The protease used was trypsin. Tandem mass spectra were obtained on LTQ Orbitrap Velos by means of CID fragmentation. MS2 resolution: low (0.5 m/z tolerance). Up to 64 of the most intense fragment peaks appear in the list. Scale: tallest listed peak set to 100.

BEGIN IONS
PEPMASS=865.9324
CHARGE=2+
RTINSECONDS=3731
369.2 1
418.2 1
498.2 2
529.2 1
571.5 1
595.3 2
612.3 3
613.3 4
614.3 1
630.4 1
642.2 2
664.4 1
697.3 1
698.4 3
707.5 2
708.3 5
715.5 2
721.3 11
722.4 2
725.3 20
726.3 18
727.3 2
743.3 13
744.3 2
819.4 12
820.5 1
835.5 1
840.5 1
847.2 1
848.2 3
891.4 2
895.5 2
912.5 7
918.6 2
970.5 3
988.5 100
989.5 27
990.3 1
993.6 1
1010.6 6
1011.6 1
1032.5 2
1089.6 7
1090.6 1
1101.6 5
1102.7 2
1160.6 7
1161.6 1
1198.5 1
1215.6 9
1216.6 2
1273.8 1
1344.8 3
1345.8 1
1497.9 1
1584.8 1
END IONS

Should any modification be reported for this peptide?
Negative.

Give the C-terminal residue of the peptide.
K, lysine.

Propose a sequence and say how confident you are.
EGSLENIPGIGMDLASK (99%)

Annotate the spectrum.
y10 988.5, y10 13C 989.5, b7-H2O 725.3, b7 743.3, y7 721.3, y12 1215.6, b10 1010.6, y11 1101.6, b6-NH3 613.3, y13 1344.8, b6-H2O 612.3, y10-H2O 970.5, b7 13C 744.3, y12 13C 1216.6, y9 891.4, b5-H2O 498.2, y7 13C 722.4, y11 13C 1102.7, b10 13C 1011.6, y13 13C 1345.8, y4 418.2, b6-NH3 13C 614.3

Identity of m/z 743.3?
m/z 743.3 is identified as b7, representing the first 7 residues (EGSLENI), charge 1+.

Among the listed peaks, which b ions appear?
b7 and b10.

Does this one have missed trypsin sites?
No.

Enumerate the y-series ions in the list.
y4, y7, y9, y10, y11, y12 and y13.